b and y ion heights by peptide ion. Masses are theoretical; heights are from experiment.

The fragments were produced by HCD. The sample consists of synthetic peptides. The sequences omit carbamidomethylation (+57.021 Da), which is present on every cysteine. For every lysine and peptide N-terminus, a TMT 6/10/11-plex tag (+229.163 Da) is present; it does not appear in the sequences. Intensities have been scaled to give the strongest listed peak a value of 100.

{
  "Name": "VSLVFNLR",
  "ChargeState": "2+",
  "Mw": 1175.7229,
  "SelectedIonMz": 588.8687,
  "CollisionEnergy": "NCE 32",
  "mz": [175.119,288.203,329.239,402.246,416.271,529.355,549.314,628.423,648.383,761.467,775.492,848.499,889.534,1002.619],
  "h": [55,6,39,4,16,35,10,90,14,15,47,100,65,24],
  "annotation": ["y1","y2","b1","y3","b2","b3","y4","b4","y5","y6","b5","y7","b6","b7"]
}

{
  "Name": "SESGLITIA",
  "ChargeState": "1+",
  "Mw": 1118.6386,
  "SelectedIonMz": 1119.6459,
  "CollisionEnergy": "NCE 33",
  "mz": [317.202,446.245,533.277,590.298,703.382,816.466,917.514,1030.598],
  "h": [7,20,14,36,100,76,57,18],
  "annotation": ["b1","b2","b3","b4","b5","b6","b7","b8"]
}

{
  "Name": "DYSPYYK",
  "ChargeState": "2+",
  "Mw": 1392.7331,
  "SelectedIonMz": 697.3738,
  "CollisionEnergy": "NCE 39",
  "mz": [345.197,376.276,400.231,508.260,539.339,595.292,692.345,702.402,799.455,855.409,886.487,1018.472,1049.551],
  "h": [100,64,3,53,46,78,6,13,88,27,33,14,24],
  "annotation": ["b1","y1","y4(2+)","b2","y2","b3","b4","y3","y4","b5","y5","b6","y6"]
}

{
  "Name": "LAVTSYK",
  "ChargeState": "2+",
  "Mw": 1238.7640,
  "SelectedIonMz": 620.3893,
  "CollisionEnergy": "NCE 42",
  "mz": [343.254,376.276,414.291,513.360,539.339,614.407,626.371,701.440,727.419,826.487,864.503,897.524],
  "h": [76,55,100,41,22,21,34,13,34,13,5,21],
  "annotation": ["b1","y1","b2","b3","y2","b4","y3","b5","y4","y5","b6","y6"]
}

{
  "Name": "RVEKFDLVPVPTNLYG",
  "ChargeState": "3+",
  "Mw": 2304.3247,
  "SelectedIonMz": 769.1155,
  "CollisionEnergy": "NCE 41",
  "mz": [239.103,386.271,486.324,559.858,614.382,617.371,673.913,723.448,771.974,821.508,870.035,920.558,977.580,1233.736,1346.820,1445.888],
  "h": [12,3,1,2,3,100,42,62,26,30,1,2,5,6,4,5],
  "annotation": ["y2","b1","b4(2+)","b5(2+)","b3","b6(2+)","b7(2+)","b8(2+)","b9(2+)","b10(2+)","b11(2+)","b12(2+)","b13(2+)","b6","b7","b8"]
}

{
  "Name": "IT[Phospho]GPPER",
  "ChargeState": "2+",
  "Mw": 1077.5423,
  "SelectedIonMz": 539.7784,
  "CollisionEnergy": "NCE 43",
  "mz": [175.119,304.162,343.254,401.214,498.267,555.289,581.290],
  "h": [100,2,23,5,16,34,5],
  "annotation": ["y1","y2","b1","y3","y4","y5","b3"]
}

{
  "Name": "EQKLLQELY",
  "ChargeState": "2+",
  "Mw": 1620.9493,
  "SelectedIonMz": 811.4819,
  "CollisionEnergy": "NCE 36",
  "mz": [182.081,295.165,359.213,479.310,487.271,535.852,599.882,664.403,720.945,844.529,957.613,1070.697,1135.692,1198.756,1263.751,1327.799],
  "h": [5,3,11,36,7,44,67,100,19,7,7,5,2,3,2,2],
  "annotation": ["y1","y2","b1","b4(2+)","b2","b5(2+)","b6(2+)","b7(2+)","b8(2+)","b3","b4","b5","y7","b6","y8","b7"]
}

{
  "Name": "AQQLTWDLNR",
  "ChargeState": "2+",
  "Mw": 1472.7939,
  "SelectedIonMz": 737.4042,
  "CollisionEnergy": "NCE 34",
  "mz": [175.119,289.162,301.207,402.246,429.266,517.273,557.324,670.409,703.352,771.456,804.400,917.484,957.536,1045.542,1072.562,1173.601,1185.646,1299.689],
  "h": [39,6,30,100,23,8,29,26,7,25,9,7,5,5,34,8,3,5],
  "annotation": ["y1","y2","b1","y3","b2","y4","b3","b4","y5","b5","y6","y7","b6","y8","b7","y9","b8","b9"]
}